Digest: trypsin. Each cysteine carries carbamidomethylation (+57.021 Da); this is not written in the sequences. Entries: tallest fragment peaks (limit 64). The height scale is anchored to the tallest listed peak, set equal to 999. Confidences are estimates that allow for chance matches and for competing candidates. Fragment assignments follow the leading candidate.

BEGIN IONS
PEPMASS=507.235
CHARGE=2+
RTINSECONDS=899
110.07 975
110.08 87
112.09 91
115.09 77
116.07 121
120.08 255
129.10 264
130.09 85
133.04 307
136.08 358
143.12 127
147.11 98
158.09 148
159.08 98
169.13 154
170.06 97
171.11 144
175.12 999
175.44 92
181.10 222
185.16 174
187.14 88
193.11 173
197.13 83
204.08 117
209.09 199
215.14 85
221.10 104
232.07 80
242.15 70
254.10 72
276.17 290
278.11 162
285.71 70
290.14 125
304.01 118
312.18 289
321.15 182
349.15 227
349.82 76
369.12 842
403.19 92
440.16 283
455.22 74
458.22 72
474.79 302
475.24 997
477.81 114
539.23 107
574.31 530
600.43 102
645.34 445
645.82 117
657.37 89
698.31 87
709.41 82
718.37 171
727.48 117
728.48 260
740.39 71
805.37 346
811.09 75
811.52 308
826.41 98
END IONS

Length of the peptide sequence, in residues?
The peptide is 8 residues long.

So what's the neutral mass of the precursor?
First m/z − 1.00728, then × 2: 1012.455 Da.

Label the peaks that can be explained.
[(175.12, "y(1)"), (312.18, "y(2)"), (475.24, "y(3)"), (574.31, "y(4)"), (645.34, "y(5)"), (805.37, "y(6)"), (403.19, "y(6) 2+"), (209.09, "b(2)"), (369.12, "b(3)"), (440.16, "b(4)"), (539.23, "b(5)"), (158.09, "y(1)-NH3"), (181.10, "a(2)"), (143.12, "internal-AV-CO"), (171.11, "internal-AV"), (204.08, "internal-CA-CO"), (232.07, "internal-CA"), (110.07, "imm(H)"), (112.09, "imm(R-NH3)"), (133.04, "imm(C(cam))"), (136.08, "imm(Y)")]

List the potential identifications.
[-17.0265]-QPCAVYHR
How sure: 99%

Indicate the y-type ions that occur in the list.
y1, y2, y3, y4, y5 and y6.